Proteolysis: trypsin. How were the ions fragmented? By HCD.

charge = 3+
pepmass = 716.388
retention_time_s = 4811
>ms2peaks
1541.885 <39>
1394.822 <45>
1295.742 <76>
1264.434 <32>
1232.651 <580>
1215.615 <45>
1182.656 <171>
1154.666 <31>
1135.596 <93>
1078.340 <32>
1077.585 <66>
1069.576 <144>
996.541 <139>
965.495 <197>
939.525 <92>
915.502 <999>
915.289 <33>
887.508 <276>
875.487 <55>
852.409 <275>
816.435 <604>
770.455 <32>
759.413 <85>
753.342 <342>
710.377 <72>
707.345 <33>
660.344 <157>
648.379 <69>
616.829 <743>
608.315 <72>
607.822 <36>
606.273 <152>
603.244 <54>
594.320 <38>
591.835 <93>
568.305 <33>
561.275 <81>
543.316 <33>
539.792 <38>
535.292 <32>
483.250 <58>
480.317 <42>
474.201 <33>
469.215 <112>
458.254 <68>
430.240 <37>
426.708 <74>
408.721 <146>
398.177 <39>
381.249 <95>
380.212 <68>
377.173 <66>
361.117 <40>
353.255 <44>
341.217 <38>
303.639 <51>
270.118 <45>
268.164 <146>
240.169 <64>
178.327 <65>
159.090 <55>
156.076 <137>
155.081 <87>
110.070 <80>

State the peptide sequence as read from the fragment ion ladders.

The precursor sits at m/z 716.388 with charge 3+, so the neutral mass is 2146.142 Da.

y ions in order from the C-terminus, measured from water plus a proton (19.018):
y1 156.076: +137.058 = H
y2 270.118: +114.042 = N
y3 398.177: +128.059 = Q
y4 469.215: +71.038 = A
y5 606.273: +137.058 = H
y6 753.342: +147.069 = F
y7 852.409: +99.067 = V
y8 965.495: +113.086 = L/I
y10 1135.596: +170.101 = tentatively A + V, or G + L/I, order unknown
y11 1232.651: +97.055 = P
Last y ion to whole peptide (MH+): 914.50 = unidentified residues

b series | from N-terminus | start H+ (1.007):
b(n) 561.275: +560.268 = unidentified residues
b(n) 660.344: +99.069 = V
b(n) 759.413: +99.069 = V
b(n) 816.435: +57.022 = G
b(n) 915.502: +99.067 = V
b(n) 1069.576: +154.074 = tentatively G + P, order unknown
b(n) 1182.656: +113.080 = L/I
b(n) 1295.742: +113.086 = L/I
b(n) 1394.822: +99.080 = V
b(n) 1541.885: +147.063 = F

From b 1069.576, y 1135.596 and the neutral mass: 57.02 = G

Together the steps give <560.268>VVGVPGLLVFHAQNH, with each open stretch written as its mass. Each L may be isoleucine.

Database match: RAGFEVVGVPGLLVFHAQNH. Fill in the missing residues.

560.268: RAGFE, 560.271 by calculation
Calculated mass 2146.144 Da; observed 2146.142 Da.

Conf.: very high, 99%
Fragment annotation: 110.07 (H immonium), 155.08 (int PG), 156.08 (y(1)), 268.16 (int PGL), 270.12 (y(2)), 303.64 (y(5)^2), 377.17 (y(6)^2), 380.21 (b(7)^2), 381.25 (int PGLL), 398.18 (y(3)), 408.72 (b(8)^2), 426.71 (y(7)^2), 458.25 (b(9)^2), 469.22 (y(4)), 480.32 (int PGLLV), 483.25 (y(8)^2), 535.29 (b(11)^2), 539.79 (y(9)^2), 561.28 (b(5)), 568.31 (y(10)^2), 591.84 (b(12)^2), 606.27 (y(5)), 608.32 (y(11)-NH3^2), 616.83 (y(11)^2), 648.38 (b(13)^2), 660.34 (b(6)), 710.38 (p-H2O^3), 753.34 (y(6)), 759.41 (b(7)), 816.44 (b(8)), 852.41 (y(7)), 875.49 (b(17)^2), 887.51 (a(9)), 915.50 (b(9)), 939.53 (b(18)^2), 965.50 (y(8)), 996.54 (b(19)^2), 1069.58 (b(11)), 1135.60 (y(10)), 1154.67 (a(12)), 1182.66 (b(12)), 1215.62 (y(11)-NH3), 1232.65 (y(11)), 1295.74 (b(13)), 1394.82 (b(14)), 1541.89 (b(15))